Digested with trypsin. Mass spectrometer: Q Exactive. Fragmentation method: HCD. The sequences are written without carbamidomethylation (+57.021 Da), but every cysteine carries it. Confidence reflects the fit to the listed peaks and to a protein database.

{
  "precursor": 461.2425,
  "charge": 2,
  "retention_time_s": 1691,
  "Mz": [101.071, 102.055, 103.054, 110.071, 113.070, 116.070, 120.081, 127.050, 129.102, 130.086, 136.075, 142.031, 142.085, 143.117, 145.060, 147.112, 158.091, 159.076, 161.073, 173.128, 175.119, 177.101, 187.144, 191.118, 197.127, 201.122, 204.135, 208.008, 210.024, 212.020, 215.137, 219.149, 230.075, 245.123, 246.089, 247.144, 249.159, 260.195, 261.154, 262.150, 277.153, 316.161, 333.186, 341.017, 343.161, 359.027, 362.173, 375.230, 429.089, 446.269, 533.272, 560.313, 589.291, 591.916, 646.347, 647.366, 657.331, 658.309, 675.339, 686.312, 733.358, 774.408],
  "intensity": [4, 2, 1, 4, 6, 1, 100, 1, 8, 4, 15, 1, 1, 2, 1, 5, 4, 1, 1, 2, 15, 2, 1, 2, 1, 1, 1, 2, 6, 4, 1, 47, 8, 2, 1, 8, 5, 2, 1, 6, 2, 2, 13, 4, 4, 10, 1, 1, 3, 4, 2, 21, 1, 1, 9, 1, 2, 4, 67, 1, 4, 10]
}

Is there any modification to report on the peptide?
No modification to report.

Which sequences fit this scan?
1. FVDNIASR (0.99)

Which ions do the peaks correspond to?
mz,ion
120.081,F immonium
158.091,y1-17
159.076,internal-AS
175.119,y1
219.149,a2
230.075,internal-DN
245.123,y2-17
247.144,b2
262.150,y2
316.161,y3-17
333.186,y3
343.161,internal-DNI
362.173,b3
446.269,y4
560.313,y5
589.291,b5
657.331,y6-18
658.309,y6-17
675.339,y6
774.408,y7

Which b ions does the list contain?
b2, b3 and b5.

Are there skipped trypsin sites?
No site was missed.